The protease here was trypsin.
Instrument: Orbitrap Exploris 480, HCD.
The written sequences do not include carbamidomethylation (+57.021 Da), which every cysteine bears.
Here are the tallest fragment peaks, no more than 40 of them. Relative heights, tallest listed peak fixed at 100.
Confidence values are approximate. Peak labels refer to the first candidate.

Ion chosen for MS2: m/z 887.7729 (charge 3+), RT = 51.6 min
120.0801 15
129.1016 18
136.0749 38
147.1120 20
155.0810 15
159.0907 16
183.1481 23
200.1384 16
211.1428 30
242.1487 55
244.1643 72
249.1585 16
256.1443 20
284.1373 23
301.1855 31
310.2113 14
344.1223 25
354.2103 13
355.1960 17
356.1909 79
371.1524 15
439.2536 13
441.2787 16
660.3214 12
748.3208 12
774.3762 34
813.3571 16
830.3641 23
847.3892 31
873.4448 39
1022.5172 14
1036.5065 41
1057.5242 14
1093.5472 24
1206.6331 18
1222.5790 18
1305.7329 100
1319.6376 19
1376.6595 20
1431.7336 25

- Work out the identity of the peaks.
  y1 +K 147.11; y2 +P 244.16; y6 774.38; y7 +V 873.44; y8 +Y 1036.51; y9 +W 1222.58; y10 +P 1319.64; y10^2 660.32; y11 +G 1376.66; b6 748.32; b7 +V 847.39; b9 +PL 1057.52; y1-H2O 129.10; y3-H2O 354.21; y3-NH3 355.20; b7-NH3 830.36; a2 249.16; internal-GP 155.08; internal-PL-CO 183.15; internal-PL 211.14; internal-LQ 242.15; internal-PW-CO 256.14; internal-PW 284.14; internal-VPL 310.21; internal-PLVE 439.25; Imm-Y 136.07; Imm-W 159.09

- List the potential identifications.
  1. YINNDQVPLVEGPWYVCELQPK: firm